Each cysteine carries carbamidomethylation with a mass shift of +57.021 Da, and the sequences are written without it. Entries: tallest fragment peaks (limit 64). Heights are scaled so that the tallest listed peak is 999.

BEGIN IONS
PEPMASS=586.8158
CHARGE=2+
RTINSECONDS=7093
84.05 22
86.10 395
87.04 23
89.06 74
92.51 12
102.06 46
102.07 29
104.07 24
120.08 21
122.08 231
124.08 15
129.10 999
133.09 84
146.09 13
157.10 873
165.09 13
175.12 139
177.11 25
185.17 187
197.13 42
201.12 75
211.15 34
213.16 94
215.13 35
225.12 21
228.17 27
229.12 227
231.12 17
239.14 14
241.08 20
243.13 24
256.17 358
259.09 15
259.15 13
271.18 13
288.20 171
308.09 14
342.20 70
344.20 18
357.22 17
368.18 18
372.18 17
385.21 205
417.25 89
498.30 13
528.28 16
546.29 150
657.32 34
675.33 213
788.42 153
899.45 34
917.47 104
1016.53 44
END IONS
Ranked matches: {"[+43.0058]-IVELEEELR": 0.90}
Precursor mass error: +7.3 ppm
Cleavages seen: 8 of 8
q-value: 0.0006
Order not shown by the fragments: none
Labelled peaks: 84.05 is imm E-H2O, 86.10 is imm L/I, 102.06 is imm E, 129.10 is a1, 157.10 is b1, 175.12 is y1, 201.12 is internal VE-CO, 225.12 is internal EL-H2O, 228.17 is a2, 229.12 is internal VE, 241.08 is internal EE-H2O, 243.13 is internal EL, 256.17 is b2, 259.09 is internal EE, 271.18 is y2-NH3, 288.20 is y2, 342.20 is internal VEL, 357.22 is a3, 372.18 is internal ELE, 385.21 is b3, 417.25 is y3, 498.30 is b4, 528.28 is y4-H2O, 546.29 is y4, 657.32 is y5-H2O, 675.33 is y5, 788.42 is y6, 899.45 is y7-H2O, 917.47 is y7, 1016.53 is y8

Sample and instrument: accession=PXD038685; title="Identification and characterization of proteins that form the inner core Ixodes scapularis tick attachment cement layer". Species listed for the study: Ixodes scapularis and Oryctolagus cuniculus. Recorded for this sample: extract: urea protein extract, trypsin digest. enzyme=trypsin. Spectrometer: Q Exactive HF.